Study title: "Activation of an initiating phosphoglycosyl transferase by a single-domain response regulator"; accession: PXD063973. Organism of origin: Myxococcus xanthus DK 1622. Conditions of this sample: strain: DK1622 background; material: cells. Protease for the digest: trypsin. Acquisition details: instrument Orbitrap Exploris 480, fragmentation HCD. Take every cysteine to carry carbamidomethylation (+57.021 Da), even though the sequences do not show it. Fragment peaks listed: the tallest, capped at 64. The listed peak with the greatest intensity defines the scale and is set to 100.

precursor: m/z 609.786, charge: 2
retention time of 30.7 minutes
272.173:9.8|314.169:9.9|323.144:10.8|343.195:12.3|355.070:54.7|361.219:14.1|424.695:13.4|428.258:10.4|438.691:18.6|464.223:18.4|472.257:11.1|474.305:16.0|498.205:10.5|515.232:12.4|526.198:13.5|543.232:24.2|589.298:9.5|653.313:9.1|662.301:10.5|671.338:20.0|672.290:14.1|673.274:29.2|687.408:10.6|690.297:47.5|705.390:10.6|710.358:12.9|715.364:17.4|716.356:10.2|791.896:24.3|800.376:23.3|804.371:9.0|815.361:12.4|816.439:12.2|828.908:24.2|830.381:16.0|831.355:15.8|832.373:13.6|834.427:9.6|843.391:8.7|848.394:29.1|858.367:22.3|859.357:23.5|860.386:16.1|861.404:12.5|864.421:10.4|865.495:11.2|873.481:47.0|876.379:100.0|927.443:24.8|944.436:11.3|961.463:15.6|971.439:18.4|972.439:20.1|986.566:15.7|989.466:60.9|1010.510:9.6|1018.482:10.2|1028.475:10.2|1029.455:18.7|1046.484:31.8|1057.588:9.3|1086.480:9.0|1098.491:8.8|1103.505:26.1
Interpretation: QGHGYFWIGGP
Certainty: very high
Modified residues: none | Theoretical neutral mass: 1217.5618 Da | Intensity explained: 47% | Cleavages seen: 7 of 10 | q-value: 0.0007 | From protein: 2-oxoisovalerate dehydrogenase subunit alpha (MXAN_4564, Q1D3P1) | Protein positions: 45-55 | Cleavage: one end was not made by the enzyme
Fragment ions: 323.144 (b3) | 343.195 (y4) | 438.691 (b7²⁺) | 515.232 (b9-NH3²⁺) | 526.198 (b5-NH3) | 543.232 (b5) | 662.301 (a6) | 672.290 (b6-H2O) | 673.274 (b6-NH3) | 690.297 (b6) | 858.367 (b7-H2O) | 859.357 (b7-NH3) | 876.379 (b7) | 961.463 (a8) | 971.439 (b8-H2O) | 972.439 (b8-NH3) | 989.466 (b8) | 1018.482 (a9) | 1028.475 (b9-H2O) | 1029.455 (b9-NH3) | 1046.484 (b9) | 1086.480 (b10-NH3) | 1103.505 (b10)